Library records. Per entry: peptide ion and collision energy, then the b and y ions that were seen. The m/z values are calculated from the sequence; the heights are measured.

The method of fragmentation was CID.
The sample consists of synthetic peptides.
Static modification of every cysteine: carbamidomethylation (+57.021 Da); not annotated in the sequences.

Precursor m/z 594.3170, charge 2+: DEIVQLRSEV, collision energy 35
245.077;2 b2,
247.129;2 y2,
302.177;1 y5++,
334.161;1 y3,
358.161;8 b3,
366.206;2 y6++,
415.740;5 y7++,
457.229;3 b4,
471.256;4 b8++,
472.282;6 y8++,
490.262;1 y4,
535.777;98 b9++,
536.803;100 y9++,
585.288;36 b5,
603.346;1 y5,
698.372;1 b6,
731.405;7 y6,
830.473;11 y7,
854.473;1 b7,
941.505;30 b8,
943.557;2 y8,
1070.548;1 b9,
1072.600;1 y9

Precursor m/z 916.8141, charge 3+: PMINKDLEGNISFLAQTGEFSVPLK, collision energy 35
260.197;1 y2,
272.179;1 y5++,
342.185;2 b3,
350.178;1 b6++,
357.250;37 y3,
410.234;1 y7++,
456.228;13 b4,
456.318;13 y4,
471.242;1 b8++,
489.269;1 y9++,
543.350;7 y5,
553.298;1 y10++,
556.774;1 b10++,
584.323;5 b5,
613.316;4 b11++,
645.359;3 y12++,
690.419;9 y6,
699.349;3 b6,
730.366;7 b13++,
762.409;4 y14++,
786.908;14 b14++,
812.433;3 b7,
819.461;7 y7,
822.427;12 b15++,
876.483;22 y8,
886.456;20 b16++,
936.980;9 b17++,
941.476;6 b8,
965.491;4 b18++,
969.004;1 y18++,
977.530;17 y9,
998.498;1 b9,
1025.546;2 y19++,
1030.012;9 b19++,
1083.060;4 y20++,
1103.546;11 b20++,
1105.589;15 y10,
1112.541;3 b10,
1147.062;32 b21++,
1147.107;32 y21++,
1176.626;13 y11,
1196.596;100 b22++,
1225.625;9 b11,
1245.123;5 b23++,
1260.671;2 y23++,
1289.710;6 y12,
1301.665;11 b24++,
1312.657;4 b12,
1436.778;3 y13,
1459.725;2 b13,
1523.810;2 y14,
1572.809;3 b14,
1636.895;1 y15,
1643.846;1 b15,
1771.905;1 b16

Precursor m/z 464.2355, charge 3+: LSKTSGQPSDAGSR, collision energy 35
165.113;1 b3++,
175.119;1 y1,
201.123;3 b2,
253.122;1 y5++,
259.153;1 b5++,
262.151;1 y2,
287.663;1 b6++,
296.638;5 y6++,
319.172;9 y3,
329.218;4 b3,
345.164;100 y7++,
351.693;33 b7++,
390.210;9 y4,
400.219;4 b8++,
409.194;1 y8++,
430.266;2 b4,
437.704;1 y9++,
443.735;11 b9++,
481.220;1 y10++,
501.249;10 b10++,
505.237;14 y5,
517.298;1 b5,
531.744;2 y11++,
536.767;6 b11++,
565.278;1 b12++,
574.320;4 b6,
592.269;7 y6,
595.792;17 y12++,
608.794;1 b13++,
639.308;16 y13++,
689.321;48 y7,
702.378;45 b7,
874.401;1 y9,
886.463;1 b9,
1001.490;1 b10

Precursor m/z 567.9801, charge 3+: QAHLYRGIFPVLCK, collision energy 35
154.075;1 y2++,
169.085;1 b3++,
200.103;1 b2,
260.152;1 y4++,
307.143;5 y2,
307.158;5 b5++,
308.678;15 y5++,
337.162;3 b3,
382.212;17 y6++,
385.209;5 b6++,
413.720;1 b7++,
420.228;6 y3,
450.246;3 b4,
467.265;3 y8++,
470.262;8 b8++,
519.296;4 y4,
543.796;9 b9++,
545.315;12 y9++,
592.322;1 b10++,
613.309;1 b5,
616.349;52 y5,
626.847;52 y10++,
641.856;2 b11++,
683.389;38 y11++,
698.398;16 b12++,
751.919;100 y12++,
763.417;22 y6,
769.410;13 b6,
778.414;15 b13++,
787.437;6 y13++,
826.432;1 b7,
876.501;1 y7,
933.523;4 y8,
939.516;1 b8,
1086.584;1 b9,
1282.705;1 b11

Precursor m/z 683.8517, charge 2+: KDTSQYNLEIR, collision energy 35
244.129;14 b2,
288.203;84 y2,
345.177;4 b3,
404.222;1 y6++,
417.246;23 y3,
419.190;1 b7++,
432.209;5 b4,
511.767;1 y8++,
530.330;20 y4,
540.254;1 b9++,
560.267;9 b5,
562.291;1 y9++,
596.796;1 b10++,
619.804;6 y10++,
644.373;57 y5,
723.331;9 b6,
807.436;95 y6,
837.374;7 b7,
935.495;43 y7,
950.458;12 b8,
1022.527;53 y8,
1079.500;96 b9,
1123.574;87 y9,
1192.584;18 b10,
1238.601;100 y10

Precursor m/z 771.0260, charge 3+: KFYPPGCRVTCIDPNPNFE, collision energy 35
220.121;1 b3++,
276.171;1 b2,
295.129;5 y2,
317.173;1 b5++,
409.172;1 y3,
439.234;2 b3,
506.225;14 y4,
536.287;2 b4,
553.284;4 b9++,
603.808;3 b10++,
620.267;1 y5,
633.340;4 b5,
683.823;7 b11++,
690.361;1 b6,
717.320;13 y6,
731.343;3 y12++,
740.365;22 b12++,
797.879;35 b13++,
811.359;2 y13++,
832.347;7 y7,
839.869;1 y14++,
846.405;1 b14++,
850.392;1 b7,
888.396;3 y15++,
903.427;100 b15++,
936.922;6 y16++,
945.431;1 y8,
1006.493;1 b8,
1008.975;56 b17++,
1018.454;12 y17++,
1082.509;23 b18++,
1091.988;3 y18++,
1105.462;1 y9,
1105.561;1 b9,
1206.510;1 y10,
1206.609;1 b10,
1305.578;1 y11,
1594.750;1 b13,
1678.731;1 y14

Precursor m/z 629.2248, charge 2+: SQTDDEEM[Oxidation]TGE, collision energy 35
205.082;3 y2,
216.098;6 b2,
306.130;37 y3,
317.146;7 b3,
432.173;14 b4,
453.165;42 y4,
547.199;33 b5,
582.208;100 y5,
676.242;91 b6,
711.250;19 y6,
805.285;31 b7,
826.277;19 y7,
941.304;6 y8,
952.320;48 b8,
1042.352;13 y9,
1053.368;32 b9,
1110.389;14 b10

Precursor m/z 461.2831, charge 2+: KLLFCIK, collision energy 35
147.113;5 y1,
242.186;8 b2,
251.673;1 b4++,
260.197;3 y2,
284.152;1 y4++,
331.688;1 b5++,
340.694;1 y5++,
355.270;8 b3,
388.230;1 b6++,
397.236;3 y6++,
420.228;9 y3,
502.339;5 b4,
567.296;31 y4,
662.369;6 b5,
680.380;96 y5,
775.453;19 b6,
793.464;100 y6

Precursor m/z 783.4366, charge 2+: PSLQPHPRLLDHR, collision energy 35
298.176;1 b3,
312.178;50 y2,
379.203;1 b7++,
405.241;1 y6++,
426.235;1 b4,
427.205;1 y3,
457.254;1 b8++,
522.297;2 y8++,
523.287;1 b5,
540.289;2 y4,
570.338;1 b10++,
570.823;2 y9++,
627.851;1 b11++,
653.373;2 y5,
660.346;3 b6,
691.394;2 y11++,
696.381;2 b12++,
734.910;3 y12++,
809.474;1 y6,
906.527;1 y7,
913.500;1 b8,
1026.584;1 b9,
1043.586;1 y8,
1139.668;1 b10,
1140.638;1 y9,
1254.695;100 b11,
1268.697;1 y10,
1391.754;6 b12

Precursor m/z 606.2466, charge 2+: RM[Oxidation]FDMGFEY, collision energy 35
182.081;11 y1,
304.144;1 b2,
311.124;12 y2,
349.143;1 b5++,
377.654;1 b6++,
451.188;32 b7++,
451.212;32 b3,
458.192;5 y3,
515.710;100 b8++,
566.239;9 b4,
646.254;5 y5,
697.280;16 b5,
754.301;16 b6,
761.281;5 y6,
901.370;61 b7,
908.349;1 y7,
1030.412;64 b8

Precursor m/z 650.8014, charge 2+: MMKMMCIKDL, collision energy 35
247.129;5 y2,
263.088;5 b2,
327.136;1 b5++,
375.224;18 y3,
390.193;1 y6++,
391.183;7 b3,
407.151;1 b6++,
455.713;1 y7++,
488.308;8 y4,
519.761;68 y8++,
522.224;19 b4,
527.741;10 b8++,
585.254;100 b9++,
585.281;100 y9++,
653.264;1 b5,
779.379;25 y6,
813.295;9 b6,
910.419;29 y7,
926.379;39 b7,
1038.514;20 y8,
1054.474;11 b8,
1169.501;5 b9,
1169.555;5 y9